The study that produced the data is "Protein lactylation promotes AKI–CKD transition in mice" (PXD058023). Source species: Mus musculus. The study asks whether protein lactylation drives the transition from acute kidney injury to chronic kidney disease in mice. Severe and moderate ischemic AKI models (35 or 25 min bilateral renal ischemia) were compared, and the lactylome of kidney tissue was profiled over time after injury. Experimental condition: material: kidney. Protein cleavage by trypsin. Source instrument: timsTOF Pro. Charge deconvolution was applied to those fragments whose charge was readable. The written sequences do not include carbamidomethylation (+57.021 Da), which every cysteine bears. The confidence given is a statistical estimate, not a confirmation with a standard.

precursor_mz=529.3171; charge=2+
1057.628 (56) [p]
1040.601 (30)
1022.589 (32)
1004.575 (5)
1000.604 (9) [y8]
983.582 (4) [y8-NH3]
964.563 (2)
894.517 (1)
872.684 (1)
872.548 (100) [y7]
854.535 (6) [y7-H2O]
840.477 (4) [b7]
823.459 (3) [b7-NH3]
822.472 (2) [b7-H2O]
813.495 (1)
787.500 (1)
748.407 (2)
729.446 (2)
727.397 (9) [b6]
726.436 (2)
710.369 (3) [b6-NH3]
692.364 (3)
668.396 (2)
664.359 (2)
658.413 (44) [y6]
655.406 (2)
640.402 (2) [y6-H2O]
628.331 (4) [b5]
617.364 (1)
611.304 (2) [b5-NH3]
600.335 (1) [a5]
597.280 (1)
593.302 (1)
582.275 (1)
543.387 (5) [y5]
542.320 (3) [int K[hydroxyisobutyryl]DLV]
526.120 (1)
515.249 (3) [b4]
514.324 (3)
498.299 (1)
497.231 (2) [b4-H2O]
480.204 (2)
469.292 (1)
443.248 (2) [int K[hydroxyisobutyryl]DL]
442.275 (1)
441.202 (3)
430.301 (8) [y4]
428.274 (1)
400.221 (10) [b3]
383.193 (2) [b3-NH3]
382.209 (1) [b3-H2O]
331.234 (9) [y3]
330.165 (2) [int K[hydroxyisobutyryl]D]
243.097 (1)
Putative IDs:
  GQK[hydroxyisobutyryl]DLVIAK: very likely, 90%
Theoretical neutral mass: 1056.6179 Da | Matched intensity: 73% | From protein: Protein disulfide-isomerase A4 (Pdia4, P08003) | Observed mass: 1056.620 Da